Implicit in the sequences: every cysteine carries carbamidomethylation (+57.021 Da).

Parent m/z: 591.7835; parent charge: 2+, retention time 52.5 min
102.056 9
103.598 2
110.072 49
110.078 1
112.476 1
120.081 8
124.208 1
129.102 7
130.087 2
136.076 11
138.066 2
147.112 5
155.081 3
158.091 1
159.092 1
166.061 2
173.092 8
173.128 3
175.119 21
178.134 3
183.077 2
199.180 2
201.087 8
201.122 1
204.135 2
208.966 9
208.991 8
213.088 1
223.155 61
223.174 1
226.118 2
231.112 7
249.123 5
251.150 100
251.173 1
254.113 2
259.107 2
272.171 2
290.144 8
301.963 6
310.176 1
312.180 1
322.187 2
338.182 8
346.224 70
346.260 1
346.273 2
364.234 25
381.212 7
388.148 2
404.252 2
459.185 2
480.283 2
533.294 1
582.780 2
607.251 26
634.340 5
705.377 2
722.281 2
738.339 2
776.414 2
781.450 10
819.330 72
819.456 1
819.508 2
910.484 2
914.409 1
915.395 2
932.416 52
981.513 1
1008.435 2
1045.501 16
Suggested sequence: HLLPDGMEDR
ID confidence: 99%
Not ruled out: none found
Modified residues: none | Molecular formula: C49H79N15O17S | Cleavages seen: 7 of 9 | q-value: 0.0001
Fragment assignments: 251.15 (b2), 819.33 (y7), 346.22 (b3-H2O), 223.16 (a2), 932.42 (y8), 110.07 (H immonium), 607.25 (y5), 364.23 (b3), 175.12 (y1), 1045.50 (y9), 102.06 (E immonium), 290.14 (y2), 722.28 (y6), 582.78 (prec-H2O²⁺), 915.40 (y8-NH3), 1008.44 (b9), 914.41 (y8-H2O), 213.09 (int PD), 158.09 (y1-NH3)

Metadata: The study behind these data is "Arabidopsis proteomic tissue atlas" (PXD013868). Sampled organism(s): Arabidopsis thaliana. Sample details: strain: Columbia-0; genotype: wild type. Enzyme used for proteolysis: trypsin. The measurements used Q Exactive HF as the mass spectrometer and HCD for fragmentation.